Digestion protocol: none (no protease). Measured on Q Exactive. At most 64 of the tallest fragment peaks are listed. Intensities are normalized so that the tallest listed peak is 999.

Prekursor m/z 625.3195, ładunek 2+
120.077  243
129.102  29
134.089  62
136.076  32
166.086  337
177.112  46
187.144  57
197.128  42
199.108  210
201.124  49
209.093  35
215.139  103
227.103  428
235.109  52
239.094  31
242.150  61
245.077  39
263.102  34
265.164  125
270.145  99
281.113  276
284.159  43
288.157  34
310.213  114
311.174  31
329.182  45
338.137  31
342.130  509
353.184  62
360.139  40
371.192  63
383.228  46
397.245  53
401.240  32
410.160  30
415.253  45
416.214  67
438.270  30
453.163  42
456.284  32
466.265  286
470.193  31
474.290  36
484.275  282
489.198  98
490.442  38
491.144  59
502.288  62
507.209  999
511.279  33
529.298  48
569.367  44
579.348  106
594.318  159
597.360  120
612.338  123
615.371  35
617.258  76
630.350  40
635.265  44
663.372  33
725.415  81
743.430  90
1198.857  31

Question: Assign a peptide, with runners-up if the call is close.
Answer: LTISSLQPEDF
Match confidence: near certain

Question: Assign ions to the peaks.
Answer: 166.086 y1, 187.144 a2, 197.128 b2-18, 199.108 PE-28 internal, 201.124 IS internal, 209.093 PE-18 internal, 215.139 b2, 227.103 PE internal, 242.150 LQ internal, 245.077 ED internal, 263.102 y2-18, 270.145 ISS-18 internal, 281.113 y2, 288.157 ISS internal, 310.213 b3-18, 311.174 SLQ-18 internal, 329.182 SLQ internal, 342.130 PED internal, 397.245 b4-18, 401.240 ISSL internal, 410.160 y3, 415.253 b4, 416.214 SSLQ internal, 474.290 a5, 484.275 b5-18, 489.198 y4-18, 502.288 b5, 507.209 y4, 597.360 b6-18, 615.371 b6, 617.258 y5-18, 635.265 y5, 725.415 b7-18, 743.430 b7

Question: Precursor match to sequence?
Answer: +0.5 ppm, based on a calculated m/z of 625.3192.

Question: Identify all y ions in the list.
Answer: y1, y2, y3, y4 and y5.